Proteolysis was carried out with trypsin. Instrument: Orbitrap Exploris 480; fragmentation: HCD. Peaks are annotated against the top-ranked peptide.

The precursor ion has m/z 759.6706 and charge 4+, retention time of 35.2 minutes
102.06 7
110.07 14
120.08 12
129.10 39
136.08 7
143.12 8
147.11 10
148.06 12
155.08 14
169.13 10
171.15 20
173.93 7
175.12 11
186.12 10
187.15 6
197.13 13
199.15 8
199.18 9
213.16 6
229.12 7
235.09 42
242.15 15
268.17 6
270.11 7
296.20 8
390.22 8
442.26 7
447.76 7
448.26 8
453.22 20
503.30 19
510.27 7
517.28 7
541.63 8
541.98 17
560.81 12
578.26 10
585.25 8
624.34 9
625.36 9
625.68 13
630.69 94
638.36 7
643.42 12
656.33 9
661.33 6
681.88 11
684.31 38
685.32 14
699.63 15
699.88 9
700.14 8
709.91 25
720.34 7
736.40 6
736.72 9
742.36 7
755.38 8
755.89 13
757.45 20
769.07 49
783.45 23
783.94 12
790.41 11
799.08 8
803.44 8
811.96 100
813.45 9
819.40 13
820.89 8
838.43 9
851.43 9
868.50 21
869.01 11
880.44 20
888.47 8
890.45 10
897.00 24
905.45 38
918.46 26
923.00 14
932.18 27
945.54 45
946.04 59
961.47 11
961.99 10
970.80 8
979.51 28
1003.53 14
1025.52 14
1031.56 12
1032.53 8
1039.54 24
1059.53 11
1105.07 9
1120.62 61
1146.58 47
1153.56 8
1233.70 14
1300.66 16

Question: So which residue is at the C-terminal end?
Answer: Arginine (R).

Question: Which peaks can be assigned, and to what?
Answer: 175.12 (y1) | 643.42 (y5) | 757.45 (y6) | 447.76 (y7^2) | 1120.62 (y9) | 560.81 (y9^2) | 1233.70 (y10) | 709.91 (y12^2) | 783.45 (y13^2) | 811.96 (y14^2) | 868.50 (y15^2) | 897.00 (y16^2) | 945.54 (y17^2) | 630.69 (y17^3) | 932.18 (y25^3) | 242.15 (b3) | 720.34 (b7) | 819.40 (b8) | 918.46 (b9) | 1031.56 (b10) | 1146.58 (b11) | 1300.66 (b13) | 803.44 (y14-NH3^2) | 155.08 (internal PG) | 171.15 (internal VV-CO) | 186.12 (internal GK) | 199.15 (internal VV) | 229.12 (internal LD) | 268.17 (internal GLP) | 270.11 (internal DPG) | 390.22 (internal GFGK) | 578.26 (internal PEDHV) | 102.06 (imm. E) | 110.07 (imm. H) | 120.08 (imm. F) | 448.26 (y7^2+i) | 946.04 (y17^2+i)

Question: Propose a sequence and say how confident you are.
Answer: AGLPEDHVVLDPGIGFGKLPEHNLEILR
Probability: 0.99

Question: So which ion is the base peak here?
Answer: You are looking at y14^2 at m/z 811.96, which corresponds to the last 14 residues (GFGKLPEHNLEILR), charge 2+.

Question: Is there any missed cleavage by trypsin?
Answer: No cut occurred after K18, so the count is 1.

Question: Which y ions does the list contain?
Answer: y1, y5, y6, y7, y9, y10, y12, y13, y14, y15, y16, y17 and y25.

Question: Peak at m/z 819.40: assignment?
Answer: m/z 819.40: b8, the first 8 residues (AGLPEDHV), charge 1+.